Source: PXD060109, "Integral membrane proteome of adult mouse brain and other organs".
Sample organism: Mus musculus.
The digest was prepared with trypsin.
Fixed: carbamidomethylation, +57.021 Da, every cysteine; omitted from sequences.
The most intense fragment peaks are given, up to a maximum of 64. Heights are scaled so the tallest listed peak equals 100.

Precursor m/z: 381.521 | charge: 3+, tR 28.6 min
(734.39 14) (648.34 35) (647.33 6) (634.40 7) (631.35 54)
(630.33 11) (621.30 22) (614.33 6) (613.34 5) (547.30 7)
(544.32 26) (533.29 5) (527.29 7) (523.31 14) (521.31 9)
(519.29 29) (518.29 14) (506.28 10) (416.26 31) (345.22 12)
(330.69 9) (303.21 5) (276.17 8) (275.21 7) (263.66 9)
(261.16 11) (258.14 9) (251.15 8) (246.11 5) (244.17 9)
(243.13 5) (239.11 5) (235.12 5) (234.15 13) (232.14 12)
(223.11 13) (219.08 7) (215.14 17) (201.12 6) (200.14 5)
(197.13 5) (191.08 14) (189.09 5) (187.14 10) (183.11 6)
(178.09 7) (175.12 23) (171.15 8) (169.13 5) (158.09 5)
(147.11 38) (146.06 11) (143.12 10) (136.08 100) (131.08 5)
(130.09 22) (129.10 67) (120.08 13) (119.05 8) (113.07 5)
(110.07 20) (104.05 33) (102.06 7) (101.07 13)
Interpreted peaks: 136.08 = immonium Y; 129.10 = y1-H2O; 147.11 = y1; 621.30 = y5; 130.09 = y1-NH3; 734.39 = y6; 223.11 = a2; 506.28 = y4; 275.21 = y2; 246.11 = int(SGT)
Rank 1: YSGTLDCAKK (0.99)
PTMs: only the fixed ones
Share of listed intensity explained: 32%
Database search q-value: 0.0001
Taxon: Mus musculus
Precursor neutral mass: 1141.541 Da
Order not fixed by the main ion series: Y1-T4, C7-A8